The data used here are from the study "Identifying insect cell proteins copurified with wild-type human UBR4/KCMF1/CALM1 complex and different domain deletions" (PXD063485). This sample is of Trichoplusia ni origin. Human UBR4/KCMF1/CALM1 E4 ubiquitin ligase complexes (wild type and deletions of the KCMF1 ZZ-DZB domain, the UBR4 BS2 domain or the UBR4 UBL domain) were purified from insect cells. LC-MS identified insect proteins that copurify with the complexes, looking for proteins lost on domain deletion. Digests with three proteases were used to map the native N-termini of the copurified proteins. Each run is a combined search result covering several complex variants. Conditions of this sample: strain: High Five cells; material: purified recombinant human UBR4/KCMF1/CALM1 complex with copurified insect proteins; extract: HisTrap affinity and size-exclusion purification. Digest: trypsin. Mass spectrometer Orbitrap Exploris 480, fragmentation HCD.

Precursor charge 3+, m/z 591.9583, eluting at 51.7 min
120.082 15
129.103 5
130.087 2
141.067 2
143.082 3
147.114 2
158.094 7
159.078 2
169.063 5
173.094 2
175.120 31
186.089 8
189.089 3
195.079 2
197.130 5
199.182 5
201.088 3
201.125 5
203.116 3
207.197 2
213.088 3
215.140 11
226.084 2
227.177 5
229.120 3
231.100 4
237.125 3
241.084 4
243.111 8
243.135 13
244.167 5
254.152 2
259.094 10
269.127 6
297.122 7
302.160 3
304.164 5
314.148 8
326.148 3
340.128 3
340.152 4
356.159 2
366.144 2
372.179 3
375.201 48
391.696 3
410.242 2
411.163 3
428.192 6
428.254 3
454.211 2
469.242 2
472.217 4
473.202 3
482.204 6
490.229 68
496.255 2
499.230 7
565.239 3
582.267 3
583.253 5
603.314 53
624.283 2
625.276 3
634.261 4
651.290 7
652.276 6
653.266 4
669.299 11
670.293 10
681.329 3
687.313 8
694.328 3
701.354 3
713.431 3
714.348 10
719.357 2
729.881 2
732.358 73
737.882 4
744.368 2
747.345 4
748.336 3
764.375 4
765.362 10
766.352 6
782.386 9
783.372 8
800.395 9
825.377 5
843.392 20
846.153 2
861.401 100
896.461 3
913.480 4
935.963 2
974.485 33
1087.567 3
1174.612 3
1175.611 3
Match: ANQNATSLLEELDAER, 99%
Bond coverage: 14 of 15
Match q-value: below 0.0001
Source protein: Ankyrin repeat domain-containing protein 17 isoform X1 (LOC113496677, A0A7E5VUF2)
Order taken from the database: A1-N2
Peak identities: 158.094 is a2, 169.063 is b2-NH3, 173.094 is int AT, 175.120 is y1, 186.089 is b2, 189.089 is int TS, 199.182 is int LL-CO, 201.088 is int AE, 201.125 is int SL, 215.140 is int LE-CO, 227.177 is int LL, 229.120 is int LD, 231.100 is int EE-CO, 241.084 is int EE-H2O, 243.111 is int NQ, 243.135 is int LE, 259.094 is int EE, 297.122 is b3-NH3, 302.160 is y5^2, 304.164 is y2, 314.148 is b3, 372.179 is int LEE, 375.201 is y3, 411.163 is b4-NH3, 428.192 is b4, 472.217 is y4-H2O, 473.202 is y4-NH3, 482.204 is b5-NH3, 490.229 is y4, 499.230 is b5, 582.267 is b6-H2O, 583.253 is b6-NH3, 603.314 is y5, 669.299 is b7-H2O, 687.313 is b7, 714.348 is y6-H2O, 732.358 is y6, 782.386 is b8-H2O, 783.372 is b8-NH3, 800.395 is b8, 843.392 is y7-H2O, 861.401 is y7, 896.461 is b9-NH3, 913.480 is b9, 974.485 is y8, 1087.567 is y9, 1174.612 is y10, 1175.611 is y10 iso1